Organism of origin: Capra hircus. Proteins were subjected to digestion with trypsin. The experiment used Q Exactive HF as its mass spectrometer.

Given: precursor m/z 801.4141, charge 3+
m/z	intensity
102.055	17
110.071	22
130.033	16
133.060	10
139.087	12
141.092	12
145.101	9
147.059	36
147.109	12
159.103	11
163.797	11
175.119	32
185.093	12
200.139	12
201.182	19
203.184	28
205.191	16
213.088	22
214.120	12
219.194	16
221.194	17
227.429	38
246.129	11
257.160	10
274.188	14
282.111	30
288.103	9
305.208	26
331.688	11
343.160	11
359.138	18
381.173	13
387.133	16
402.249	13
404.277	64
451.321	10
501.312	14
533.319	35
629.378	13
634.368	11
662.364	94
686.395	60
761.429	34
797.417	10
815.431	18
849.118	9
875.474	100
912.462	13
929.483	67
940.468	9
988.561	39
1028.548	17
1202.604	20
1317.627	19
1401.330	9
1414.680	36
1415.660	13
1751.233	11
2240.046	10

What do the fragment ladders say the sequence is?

The precursor at m/z 801.4141, charge 3+, has a neutral mass of 2401.220 Da.

Reading from the C-terminal end, the y series starts at water plus a proton (19.018):
y1 175.119: +156.101 = R
y2 274.188: +99.069 = V
y3 402.249: +128.061 = Q
y4 501.312: +99.063 = V
y5 629.378: +128.066 = Q
y6 686.395: +57.017 = G
y7 815.431: +129.036 = E
y8 929.483: +114.052 = N
y9 1028.548: +99.065 = V
y ion 1202.604: +174.056 = perhaps S + S
y ion 1317.627: +115.023 = D
y ion 1414.680: +97.053 = P
Step from the final y ion to the whole peptide (MH+): 987.55 = a gap, left open

b-ion series, N-terminus onward, starting at 1.007 (a proton):
b1 404.277: +403.270 = V with the terminal +304.21
b2 533.319: +129.042 = E
b3 662.364: +129.045 = E
b4 761.429: +99.065 = V
b5 875.474: +114.045 = N
b6 988.561: +113.087 = L/I

Reading, N- to C-terminus: [iTRAQ8plex]-VEEVNLPD[174.056]VNEGQVQVR (unresolved stretches are given as masses). I and L are not distinguished.

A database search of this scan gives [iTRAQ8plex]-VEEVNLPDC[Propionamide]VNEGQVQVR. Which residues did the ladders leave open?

174.056 Da is C[Propionamide], whose residues add up to 174.046.
Whole peptide: calculated 2401.221 Da, measured 2401.220.

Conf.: 0.90
Fragment annotation: imm. E = 102.055; y1 = 175.119; PD-28 internal = 185.093; PD internal = 213.088; VN internal = 214.120; y2-17 = 257.160; y2 = 274.188; EVN internal = 343.160; PDC[Propionamide] internal = 387.133; y3 = 402.249; b1 = 404.277; y4 = 501.312; b2 = 533.319; y5 = 629.378; a3 = 634.368; b3 = 662.364; y6 = 686.395; b4 = 761.429; y7-18 = 797.417; y7 = 815.431; b5 = 875.474; y8-17 = 912.462; y8 = 929.483; b6 = 988.561; y9 = 1028.548; y10 = 1202.604; y11 = 1317.627; y12 = 1414.680